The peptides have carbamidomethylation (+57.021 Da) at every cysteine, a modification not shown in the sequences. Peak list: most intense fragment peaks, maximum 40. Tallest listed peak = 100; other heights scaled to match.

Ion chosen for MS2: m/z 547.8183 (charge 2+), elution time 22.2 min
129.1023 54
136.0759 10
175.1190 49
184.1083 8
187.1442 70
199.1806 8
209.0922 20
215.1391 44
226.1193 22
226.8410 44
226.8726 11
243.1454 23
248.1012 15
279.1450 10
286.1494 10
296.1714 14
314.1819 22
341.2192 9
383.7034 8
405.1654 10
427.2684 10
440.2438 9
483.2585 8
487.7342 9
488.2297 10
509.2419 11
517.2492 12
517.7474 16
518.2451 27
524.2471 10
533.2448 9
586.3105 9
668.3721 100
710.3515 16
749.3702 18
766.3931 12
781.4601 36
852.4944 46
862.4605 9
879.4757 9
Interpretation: NKALPAPVER
Conf.: medium
Alternative assignments: -
Fragment annotation: 175.12 -> y1, 226.12 -> b2-17, 243.15 -> b2, 286.15 -> y2-18, 296.17 -> b3-18, 314.18 -> b3, 427.27 -> b4, 483.26 -> y4-17, 668.37 -> y6, 781.46 -> y7, 852.49 -> y8

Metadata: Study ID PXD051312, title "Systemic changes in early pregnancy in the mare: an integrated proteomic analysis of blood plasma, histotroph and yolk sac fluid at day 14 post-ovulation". The biological material was derived from Equus caballus. Plasma lysed in Na2CO3 with inhibitors, sonicated, urea/thiourea denatured, reduced (DTT), alkylated (iodoacetamide), Lys-C/trypsin digested, lipids precipitated with formic acid, desalted; processed in batches of 12; LC-MS/MS on Orbitrap (Exactive Plus / Exploris 480). Experimental condition: health: non-pregnant; time: day 14 post-ovulation. Proteolytic enzyme: trypsin. Method used for fragmentation: HCD.